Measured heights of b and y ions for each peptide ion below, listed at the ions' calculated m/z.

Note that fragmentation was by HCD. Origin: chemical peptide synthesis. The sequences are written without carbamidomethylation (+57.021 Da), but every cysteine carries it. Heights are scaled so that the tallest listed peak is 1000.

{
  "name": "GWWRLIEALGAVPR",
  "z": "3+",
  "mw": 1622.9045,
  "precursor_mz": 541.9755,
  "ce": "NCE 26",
  "mz_values": [175.119,244.108,250.153,272.172,306.695,342.214,350.190,371.240,406.732,406.735,442.277,463.277,471.253,499.299,506.772,563.314,586.288,591.825,597.870,612.383,627.343,683.420,690.909,699.373,812.457,812.462,941.499,1012.536,1125.620,1182.642,1253.679],
  "intensity_values": [13,63,11,70,69,8,14,77,47,47,134,6,71,1000,200,38,21,21,22,121,8,75,159,40,116,116,86,295,17,5,5],
  "annotation": ["y1","b2","y5(2+)","y2","y6(2+)","y7(2+)","b5(2+)","y3","b6(2+)","y8(2+)","y4","y9(2+)","b7(2+)","y5","b8(2+)","b9(2+)","b4","b10(2+)","y11(2+)","y6","b11(2+)","y7","y12(2+)","b5","b6","y8","b7","b8","b9","b10","b11"]
}

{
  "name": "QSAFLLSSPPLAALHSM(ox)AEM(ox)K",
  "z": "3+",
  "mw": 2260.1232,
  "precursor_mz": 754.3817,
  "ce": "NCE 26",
  "mz_values": [147.113,216.098,287.135,294.148,433.181,434.203,494.228,547.287,560.760,660.372,665.828,714.355,728.295,757.871,801.387,857.929,865.354,914.471,978.438,988.005,1023.524,1049.475,1067.040,1120.513,1330.649,1427.702],
  "intensity_values": [16,156,136,57,38,102,12,59,9,40,29,1000,59,442,847,740,87,324,40,160,95,59,12,37,57,57],
  "annotation": ["y1","b2","b3","y2","y7(2+)","b4","y4","b5","y10(2+)","b6","y12(2+)","y13(2+)","y6","y14(2+)","y15(2+)","y16(2+)","y7","y17(2+)","y8","y18(2+)","y19(2+)","y9","y20(2+)","y10","y12","y13"]
}

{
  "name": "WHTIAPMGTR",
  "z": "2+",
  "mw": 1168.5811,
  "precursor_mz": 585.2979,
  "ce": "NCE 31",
  "mz_values": [175.119,276.167,281.144,316.663,324.146,333.188,425.193,464.229,492.258,538.277,561.281,609.314,632.318,745.403,837.408,846.450,983.509],
  "intensity_values": [50,3,5,2,1000,15,126,7,269,12,233,20,242,334,3,941,31],
  "annotation": ["y1","y2","y5(2+)","y6(2+)","b2","y3","b3","y4","y9(2+)","b4","y5","b5","y6","y7","b7","y8","y9"]
}

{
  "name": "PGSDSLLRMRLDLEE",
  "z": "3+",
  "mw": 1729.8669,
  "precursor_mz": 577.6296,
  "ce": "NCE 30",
  "mz_values": [148.060,155.081,242.114,277.103,357.140,390.187,531.274,557.295,671.351,687.874,727.893,745.388,788.904,792.414,817.414],
  "intensity_values": [88,55,16,5,33,7,14,11,64,149,14,44,249,72,1000],
  "annotation": ["y1","b2","b3","y2","b4","y3","y8(2+)","b10(2+)","b12(2+)","y11(2+)","b13(2+)","y12(2+)","y13(2+)","b14(2+)","y14(2+)"]
}

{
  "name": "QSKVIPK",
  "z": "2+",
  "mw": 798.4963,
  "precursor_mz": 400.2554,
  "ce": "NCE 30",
  "mz_values": [147.113,216.098,244.166,292.710,336.226,344.193,357.250,443.261,456.318,556.345,584.413,653.398,671.445],
  "intensity_values": [356,25,1000,22,22,17,137,74,40,73,53,22,60],
  "annotation": ["y1","b2","y2","y5(2+)","y6(2+)","b3","y3","b4","y4","b5","y5","b6","y6"]
}

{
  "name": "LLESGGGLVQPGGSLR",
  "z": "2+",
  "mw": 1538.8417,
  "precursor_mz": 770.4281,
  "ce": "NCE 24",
  "mz_values": [175.119,227.175,288.203,356.218,375.235,407.233,432.257,443.250,463.775,489.278,492.285,500.271,520.796,549.307,557.293,586.331,592.823,614.314,657.344,713.886,714.389,727.398,813.458,826.467,926.542,954.525,983.563,1040.585,1051.578,1097.606,1108.600,1165.621,1184.638,1252.653,1313.681],
  "intensity_values": [45,429,30,177,25,2,26,74,2,35,2,36,3,16,29,1000,50,70,126,35,356,97,207,92,46,106,57,78,3,99,2,2,110,1,6],
  "annotation": ["y1","b2","y2","b3","y3","y8(2+)","y4","b4","y9(2+)","y5","y10(2+)","b5","y11(2+)","y12(2+)","b6","y6","y13(2+)","b7","y14(2+)","y15(2+)","y7","b8","y8","b9","y9","b10","y10","y11","b11","y12","b12","b13","y13","b14","y14"]
}

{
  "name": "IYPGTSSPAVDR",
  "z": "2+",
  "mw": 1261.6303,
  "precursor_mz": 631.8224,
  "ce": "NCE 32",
  "mz_values": [175.119,277.155,290.146,322.672,389.214,416.712,460.251,493.749,557.304,575.280,644.336,731.368,832.416,889.437,986.490,1149.553],
  "intensity_values": [117,88,22,9,12,4,18,1000,318,67,172,203,189,365,592,3],
  "annotation": ["y1","b2","y2","y6(2+)","y3","y8(2+)","y4","y10(2+)","y5","y11(2+)","y6","y7","y8","y9","y10","y11"]
}

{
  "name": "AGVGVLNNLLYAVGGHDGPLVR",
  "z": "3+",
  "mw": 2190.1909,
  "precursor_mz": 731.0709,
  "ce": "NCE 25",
  "mz_values": [175.119,228.134,285.156,384.224,425.730,454.241,497.308,503.775,539.294,541.346,611.351,620.825,656.373,677.367,725.394,733.909,790.931,838.478,847.952,850.453,904.494,907.474,954.029,982.539,1006.543,1077.580,1240.643,1353.727],
  "intensity_values": [42,106,200,235,23,42,104,25,26,47,26,75,26,137,303,113,181,19,582,41,1000,120,133,552,34,39,56,25],
  "annotation": ["y1","b3","b4","b5","y8(2+)","y9(2+)","b6","y10(2+)","y11(2+)","y5","b7","y12(2+)","y6","y13(2+)","b8","y14(2+)","y15(2+)","b9","y16(2+)","y8","y17(2+)","y9","y18(2+)","y19(2+)","y10","y11","y12","y13"]
}

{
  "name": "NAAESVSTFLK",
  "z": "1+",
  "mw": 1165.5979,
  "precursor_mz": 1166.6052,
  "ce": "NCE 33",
  "mz_values": [186.087,257.124,260.197,386.167,407.265,473.199,508.313,572.267,595.345,694.413,781.445],
  "intensity_values": [357,296,209,611,518,467,546,280,1000,293,392],
  "annotation": ["b2","b3","y2","b4","y3","b5","y4","b6","y5","y6","y7"]
}

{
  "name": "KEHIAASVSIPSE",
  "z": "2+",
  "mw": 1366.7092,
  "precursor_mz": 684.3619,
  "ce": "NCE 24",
  "mz_values": [148.060,235.092,332.145,395.204,445.229,462.251,508.288,518.793,532.261,567.319,579.325,610.835,650.362,737.394,836.462,923.495,1036.579],
  "intensity_values": [28,45,1000,7,24,30,23,29,8,22,19,29,33,15,53,59,499],
  "annotation": ["y1","y2","y3","b3","y4","b9(2+)","b4","b10(2+)","y5","b11(2+)","b5","b12(2+)","b6","b7","b8","b9","b10"]
}